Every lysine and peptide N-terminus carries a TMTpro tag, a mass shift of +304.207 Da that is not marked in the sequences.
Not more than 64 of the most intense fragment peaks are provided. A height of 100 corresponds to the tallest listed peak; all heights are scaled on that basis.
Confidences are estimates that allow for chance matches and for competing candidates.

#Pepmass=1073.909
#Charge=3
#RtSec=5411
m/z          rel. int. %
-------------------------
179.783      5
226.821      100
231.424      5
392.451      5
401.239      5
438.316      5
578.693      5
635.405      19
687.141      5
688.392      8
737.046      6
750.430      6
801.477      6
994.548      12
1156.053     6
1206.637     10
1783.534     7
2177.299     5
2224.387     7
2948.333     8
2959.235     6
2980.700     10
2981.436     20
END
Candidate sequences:
* SPAGAIQFEAVDAPEIIPDPFDPSK	strong
Formula: C135[13C]14H229N29[15N]4O45
Intensity explained: 23%
Bonds covered: 6 of 24
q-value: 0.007
What each peak is: y3 = 635.405 | b5 = 688.392 | y4 = 750.430 | b6 = 801.477 | y6 = 994.548 | y8 = 1206.637

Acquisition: The enzyme used for digestion was trypsin. Source instrument: Orbitrap Fusion Lumos.